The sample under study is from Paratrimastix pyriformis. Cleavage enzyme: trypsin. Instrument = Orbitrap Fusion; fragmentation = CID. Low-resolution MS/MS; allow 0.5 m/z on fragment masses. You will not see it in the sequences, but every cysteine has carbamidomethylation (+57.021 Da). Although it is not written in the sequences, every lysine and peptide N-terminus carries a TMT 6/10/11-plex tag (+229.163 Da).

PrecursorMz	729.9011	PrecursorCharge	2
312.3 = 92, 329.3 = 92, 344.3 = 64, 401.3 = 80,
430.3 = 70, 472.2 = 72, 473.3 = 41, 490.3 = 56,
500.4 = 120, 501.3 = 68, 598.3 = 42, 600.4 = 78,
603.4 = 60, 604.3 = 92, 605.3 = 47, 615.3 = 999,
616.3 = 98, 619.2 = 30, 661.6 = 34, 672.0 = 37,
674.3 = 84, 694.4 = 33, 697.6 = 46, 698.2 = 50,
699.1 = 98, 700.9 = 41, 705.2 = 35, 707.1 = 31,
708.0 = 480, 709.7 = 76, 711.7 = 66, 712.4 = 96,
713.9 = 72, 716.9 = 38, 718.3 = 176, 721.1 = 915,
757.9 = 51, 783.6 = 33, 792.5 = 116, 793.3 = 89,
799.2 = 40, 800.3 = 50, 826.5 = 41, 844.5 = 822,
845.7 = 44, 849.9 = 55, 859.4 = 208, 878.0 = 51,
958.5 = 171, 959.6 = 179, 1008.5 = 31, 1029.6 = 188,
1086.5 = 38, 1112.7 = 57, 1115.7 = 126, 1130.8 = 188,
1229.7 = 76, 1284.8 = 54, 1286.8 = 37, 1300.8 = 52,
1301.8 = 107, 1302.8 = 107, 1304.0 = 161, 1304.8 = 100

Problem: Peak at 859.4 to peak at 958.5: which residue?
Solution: Taking the difference yields 99.1, in agreement with valine (V), residue mass 99.1.

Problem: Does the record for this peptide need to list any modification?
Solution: No, nothing to report.

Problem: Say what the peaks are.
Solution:
* 329.3 = y3 +PGR
* 430.3 = y4 +T
* 501.3 = y5 +A
* 600.4 = y6 +V
* 844.5 = y8 +LM
* 959.6 = y9 +D
* 1115.7 = y11 +GV
* 344.3 = b1 +N
* 401.3 = b2 +G
* 500.4 = b3 +V
* 615.3 = b4 +D
* 859.4 = b6 +LM
* 958.5 = b7 +V
* 1029.6 = b8 +A
* 1130.8 = b9 +T
* 1284.8 = b11 +PG
* 312.3 = y3-NH3
* 826.5 = y8-H2O
* 598.3 = b4-NH3
* 1112.7 = b9-H2O
* 721.1 = prec-H2O++
* 616.3 = b4 isotope
* 845.7 = y8 isotope

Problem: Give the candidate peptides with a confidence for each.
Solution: NGVDLMVATPGR
Posterior probability: 99%

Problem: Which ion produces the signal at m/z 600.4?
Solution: The m/z 600.4 peak is y6, meaning the last 6 residues (VATPGR), charge 1+.

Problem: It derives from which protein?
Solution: RNA helicase (PAPYR_5201, A0ABQ8UI66), residues 301 to 312.

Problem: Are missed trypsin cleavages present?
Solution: None.